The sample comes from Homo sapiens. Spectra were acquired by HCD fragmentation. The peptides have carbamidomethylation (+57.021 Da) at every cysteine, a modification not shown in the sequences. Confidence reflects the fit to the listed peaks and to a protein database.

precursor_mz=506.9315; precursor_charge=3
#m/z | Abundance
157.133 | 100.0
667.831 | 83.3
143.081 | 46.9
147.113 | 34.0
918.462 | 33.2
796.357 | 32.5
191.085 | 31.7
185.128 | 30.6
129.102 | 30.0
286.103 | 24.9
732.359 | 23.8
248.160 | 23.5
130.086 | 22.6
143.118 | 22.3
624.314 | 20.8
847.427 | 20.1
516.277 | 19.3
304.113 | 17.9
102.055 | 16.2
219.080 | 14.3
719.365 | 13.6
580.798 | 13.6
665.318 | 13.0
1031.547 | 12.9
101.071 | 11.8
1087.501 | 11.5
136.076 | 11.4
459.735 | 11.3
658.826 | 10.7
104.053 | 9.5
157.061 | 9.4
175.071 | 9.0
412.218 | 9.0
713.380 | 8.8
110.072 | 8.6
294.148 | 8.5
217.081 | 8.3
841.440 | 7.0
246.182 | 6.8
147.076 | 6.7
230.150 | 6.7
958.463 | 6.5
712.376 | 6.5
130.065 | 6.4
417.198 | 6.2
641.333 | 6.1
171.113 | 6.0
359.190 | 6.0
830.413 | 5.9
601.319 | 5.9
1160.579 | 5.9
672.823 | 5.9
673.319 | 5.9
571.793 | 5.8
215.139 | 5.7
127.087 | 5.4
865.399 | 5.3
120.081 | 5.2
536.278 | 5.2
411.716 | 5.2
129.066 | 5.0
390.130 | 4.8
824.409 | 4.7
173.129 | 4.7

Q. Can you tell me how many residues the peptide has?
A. The peptide has 14 residues.

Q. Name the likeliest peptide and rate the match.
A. ALSSELAQARDETK
Chance of being right: 0.99
Runners-up: n/a

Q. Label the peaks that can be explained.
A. 101.071 (Q immonium); 102.055 (E immonium); 129.102 (y1-H2O); 130.086 (y1-NH3); 147.076 (SS-CO internal); 147.113 (y1); 157.061 (SS-H2O internal); 157.133 (a2); 175.071 (SS internal); 185.128 (b2); 217.081 (SE internal); 230.150 (y2-H2O); 248.160 (y2); 286.103 (SSE-H2O internal); 304.113 (SSE internal); 359.190 (b4); 417.198 (LSSE internal); 459.735 (y8 2+); 516.277 (y9 2+); 571.793 (b11 2+); 580.798 (y10 2+); 601.319 (b6); 624.314 (y11 2+); 658.826 (y12-H2O 2+); 667.831 (y12 2+); 719.365 (y6); 847.427 (y7); 918.462 (y8); 1031.547 (y9); 1160.579 (y10)

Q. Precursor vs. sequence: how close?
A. The calculated value is m/z 506.9301, and the resulting error is +2.7 ppm.

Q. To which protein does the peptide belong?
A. Radixin (RDX, P35241), residues 530 to 543.

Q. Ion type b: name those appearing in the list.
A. b2, b4, b6 and b11.

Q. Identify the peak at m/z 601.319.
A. m/z 601.319 corresponds to b6, i.e. the first 6 residues (ALSSEL), charge 1+.